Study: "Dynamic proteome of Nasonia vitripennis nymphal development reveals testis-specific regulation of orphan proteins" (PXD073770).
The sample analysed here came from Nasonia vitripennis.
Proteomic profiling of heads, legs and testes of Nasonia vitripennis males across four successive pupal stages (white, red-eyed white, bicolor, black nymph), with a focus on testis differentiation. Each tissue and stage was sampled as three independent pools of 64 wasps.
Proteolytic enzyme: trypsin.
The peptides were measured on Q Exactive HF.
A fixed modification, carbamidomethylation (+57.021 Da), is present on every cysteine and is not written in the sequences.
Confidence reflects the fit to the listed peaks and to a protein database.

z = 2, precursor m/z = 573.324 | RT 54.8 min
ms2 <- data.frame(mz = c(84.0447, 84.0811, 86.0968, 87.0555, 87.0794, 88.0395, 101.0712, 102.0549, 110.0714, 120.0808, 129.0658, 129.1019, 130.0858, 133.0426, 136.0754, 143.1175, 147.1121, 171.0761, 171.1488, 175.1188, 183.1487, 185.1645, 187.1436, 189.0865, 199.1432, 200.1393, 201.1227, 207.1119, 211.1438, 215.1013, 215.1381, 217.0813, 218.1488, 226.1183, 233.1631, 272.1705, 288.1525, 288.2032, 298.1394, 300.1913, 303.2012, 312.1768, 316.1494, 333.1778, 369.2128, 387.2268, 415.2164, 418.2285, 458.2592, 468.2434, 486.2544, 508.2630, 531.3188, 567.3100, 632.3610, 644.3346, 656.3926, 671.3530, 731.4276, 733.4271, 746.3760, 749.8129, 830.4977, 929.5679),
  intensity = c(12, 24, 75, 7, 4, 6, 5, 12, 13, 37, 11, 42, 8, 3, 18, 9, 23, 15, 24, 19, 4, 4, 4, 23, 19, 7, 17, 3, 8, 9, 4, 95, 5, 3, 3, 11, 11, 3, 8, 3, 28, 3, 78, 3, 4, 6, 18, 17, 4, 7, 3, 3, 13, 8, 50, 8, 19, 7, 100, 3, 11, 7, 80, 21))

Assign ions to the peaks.
ion	m/z
y1+ +K	147.1121
y3+ +GV	303.2012
y4+ +D	418.2285
y5+ +I	531.3188
y6+ +T	632.3610
y7+ +V	731.4276
y8+ +V	830.4977
y9+ +V	929.5679
b2+ +TD	217.0813
b3+ +V	316.1494
b4+ +V	415.2164
y1-H2O+	129.1019
y1-NH3+	130.0858
b3-H2O+	298.1394
a2+	189.0865
a3+	288.1525
int. VV-CO	171.1488
int. TI-CO	187.1436
int. VV	199.1432
int. VT	201.1227
int. DV	215.1013
int. TI	215.1381
int. VVT	300.1913
imm. K-NH3	84.0811
imm. L/I	86.0968
imm. D	88.0395

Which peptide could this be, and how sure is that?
{"TDVVVTIDGVK": "almost certain, 99%"}

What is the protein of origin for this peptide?
Apolipophorins (100120378, A0A7M7G5E8), residues 1862 to 1872.

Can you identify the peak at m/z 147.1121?
The ion observed at m/z 147.1121 is y1+. It represents the last residue (K), charge 1+.

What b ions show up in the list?
b2, b3 and b4.